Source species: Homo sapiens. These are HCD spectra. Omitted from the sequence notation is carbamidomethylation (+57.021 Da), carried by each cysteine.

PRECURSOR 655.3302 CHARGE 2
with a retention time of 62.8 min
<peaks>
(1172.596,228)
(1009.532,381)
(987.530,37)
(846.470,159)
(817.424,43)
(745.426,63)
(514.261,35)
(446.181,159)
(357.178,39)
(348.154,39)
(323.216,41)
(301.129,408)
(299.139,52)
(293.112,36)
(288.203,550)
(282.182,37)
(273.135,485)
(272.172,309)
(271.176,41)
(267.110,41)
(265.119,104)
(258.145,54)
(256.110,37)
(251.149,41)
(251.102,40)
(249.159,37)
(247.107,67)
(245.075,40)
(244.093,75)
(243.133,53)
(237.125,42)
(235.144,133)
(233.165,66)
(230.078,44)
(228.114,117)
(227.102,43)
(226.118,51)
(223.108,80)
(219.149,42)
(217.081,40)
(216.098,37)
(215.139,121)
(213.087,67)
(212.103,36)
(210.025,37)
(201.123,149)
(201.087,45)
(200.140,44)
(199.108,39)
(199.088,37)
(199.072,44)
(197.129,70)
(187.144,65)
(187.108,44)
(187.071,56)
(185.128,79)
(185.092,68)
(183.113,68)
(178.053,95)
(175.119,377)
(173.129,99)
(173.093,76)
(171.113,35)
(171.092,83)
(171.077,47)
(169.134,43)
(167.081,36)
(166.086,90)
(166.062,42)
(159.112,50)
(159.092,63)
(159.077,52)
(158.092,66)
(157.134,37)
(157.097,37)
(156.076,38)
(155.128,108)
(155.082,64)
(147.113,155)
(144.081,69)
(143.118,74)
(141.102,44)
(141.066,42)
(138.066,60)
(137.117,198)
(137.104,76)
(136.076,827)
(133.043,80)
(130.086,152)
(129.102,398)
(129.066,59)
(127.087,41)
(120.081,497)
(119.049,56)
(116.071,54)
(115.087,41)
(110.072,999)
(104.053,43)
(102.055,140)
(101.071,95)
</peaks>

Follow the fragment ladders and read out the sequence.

For the precursor at m/z 655.3302 in charge state 2+, the neutral mass is 1308.646 Da.

Series: y; read from: C-terminus; start: water plus a proton (19.018):
y1 175.119: +156.101 = R
y2 288.203: +113.084 = L/I
y? 745.426: +457.223 = a gap, not read here
y? 846.470: +101.044 = T
y? 1009.532: +163.062 = Y
y? 1172.596: +163.064 = Y
From the final y ion to the full peptide (MH+): 137.06 = H

These steps get as far as HYYT(457.223 Da)LR, leaving the gaps open. Read L as L or I.

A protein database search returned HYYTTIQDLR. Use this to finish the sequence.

TIQD accounts for the 457.223 gap (calc. 457.217).
The whole peptide comes to 1308.646 Da, against 1308.646 measured.

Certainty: very strong
Peak labels: H immonium at 110.072, Y immonium at 136.076, y2 at 288.203, a2 at 273.135, b2 at 301.129, y8 at 1009.532, y1 at 175.119, y9 at 1172.596, b3-H2O at 446.181, y7 at 846.470, int(TI) at 215.139, int(YT) at 265.119, Q immonium at 101.071, int(QD) at 244.093, int(TI-H2O) at 197.129, int(YT-H2O) at 247.107, y1-NH3 at 158.092, int(TI-CO) at 187.144, y6 at 745.426, int(YT-CO) at 237.125, y2-NH3 at 271.176, int(IQD) at 357.178, int(QD-CO) at 216.098, y4-NH3 at 514.261